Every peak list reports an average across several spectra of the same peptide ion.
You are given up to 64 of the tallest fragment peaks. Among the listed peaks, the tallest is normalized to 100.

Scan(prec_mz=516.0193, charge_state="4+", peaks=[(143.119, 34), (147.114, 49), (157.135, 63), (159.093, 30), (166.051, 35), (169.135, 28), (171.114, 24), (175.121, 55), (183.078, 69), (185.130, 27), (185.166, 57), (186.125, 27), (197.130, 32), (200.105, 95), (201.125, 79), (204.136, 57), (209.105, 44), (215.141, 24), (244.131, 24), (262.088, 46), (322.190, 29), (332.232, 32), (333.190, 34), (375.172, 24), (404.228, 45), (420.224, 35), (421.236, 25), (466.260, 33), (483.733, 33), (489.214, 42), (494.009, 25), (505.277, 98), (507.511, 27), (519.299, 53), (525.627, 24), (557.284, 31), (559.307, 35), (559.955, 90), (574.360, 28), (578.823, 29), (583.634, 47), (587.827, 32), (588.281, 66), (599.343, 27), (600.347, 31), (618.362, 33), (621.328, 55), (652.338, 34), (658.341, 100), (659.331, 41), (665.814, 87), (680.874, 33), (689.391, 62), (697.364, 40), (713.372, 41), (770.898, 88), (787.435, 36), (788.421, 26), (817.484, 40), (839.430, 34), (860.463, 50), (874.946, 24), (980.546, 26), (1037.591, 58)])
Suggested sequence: AQIAHFFEHYKDLEKGK (99%)
Mods: none; Elemental formula: C96H141N25O26; Bonds covered: 13 of 16; Organism: Escherichia coli; Order taken from the database: A1-Q2, F7-E8, L13-E14
Annotated peaks:
y1	147.114
y2	204.136
y3	332.232
y5	574.360
y6	689.391
y7	817.484
y8	980.546
y9^2+	559.307
y11^2+	697.364
y12^2+	770.898
y13^2+	839.430
y13^3+	559.955
y14^2+	874.946
y14^3+	583.634
y15^3+	621.328
b2	200.105
y2-H2O	186.125
b2-NH3	183.078
internal IAH	322.190

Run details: Taxonomy: Escherichia coli. Fragmentation type: HCD.